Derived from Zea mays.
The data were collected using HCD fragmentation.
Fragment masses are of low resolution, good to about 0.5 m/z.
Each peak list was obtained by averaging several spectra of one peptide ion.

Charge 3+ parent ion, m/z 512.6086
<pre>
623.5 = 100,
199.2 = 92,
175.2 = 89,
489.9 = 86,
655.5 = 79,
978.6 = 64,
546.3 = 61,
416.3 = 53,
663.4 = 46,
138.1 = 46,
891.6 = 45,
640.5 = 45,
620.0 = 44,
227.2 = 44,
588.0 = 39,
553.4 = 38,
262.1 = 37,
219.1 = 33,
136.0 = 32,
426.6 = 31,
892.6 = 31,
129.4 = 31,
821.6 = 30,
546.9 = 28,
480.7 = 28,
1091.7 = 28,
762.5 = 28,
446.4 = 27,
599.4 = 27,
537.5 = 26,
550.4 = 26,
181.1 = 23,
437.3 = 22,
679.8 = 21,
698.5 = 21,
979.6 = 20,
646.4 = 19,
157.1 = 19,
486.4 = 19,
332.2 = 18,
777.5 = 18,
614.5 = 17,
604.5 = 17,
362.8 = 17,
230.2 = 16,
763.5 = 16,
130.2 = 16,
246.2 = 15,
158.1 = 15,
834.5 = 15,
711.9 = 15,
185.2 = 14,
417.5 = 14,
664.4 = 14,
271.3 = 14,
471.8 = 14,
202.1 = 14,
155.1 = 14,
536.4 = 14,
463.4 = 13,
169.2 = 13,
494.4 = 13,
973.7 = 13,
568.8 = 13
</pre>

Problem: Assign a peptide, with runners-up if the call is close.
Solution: {"ILAM(ox)LSGGHSHGIAR": 0.99}

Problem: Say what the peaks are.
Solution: y(1)-18 at 157.1, y(1) at 175.2, a(2) at 199.2, b(2) at 227.2, y(2) at 246.2, y(4) at 416.3, y(4) iso1 at 417.5, y(9)-18^2 or y(13)^3 at 437.3, y(9)^2 at 446.4, y(10)^2 at 489.9, y(5)-17 at 536.4, y(11)-18^2 at 537.5, y(11)^2 at 546.3, y(5) at 553.4, y(12)^2 at 620.0, y(6) at 640.5, y(13)^2 at 655.5, y(14)^2 at 711.9, y(7) at 777.5, y(8) at 834.5, y(9) at 891.6, y(9) iso1 at 892.6, y(10) at 978.6, y(10) iso1 at 979.6, y(11) at 1091.7

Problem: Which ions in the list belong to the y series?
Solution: y1, y2, y4, y5, y6, y7, y8, y9, y10, y11, y12, y13 and y14.

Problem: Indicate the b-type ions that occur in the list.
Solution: b2.

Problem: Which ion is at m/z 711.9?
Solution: The peak at m/z 711.9 is the ion y(14)^2, which here means the last 14 residues (LAMLSGGHSHGIAR), charge 2+.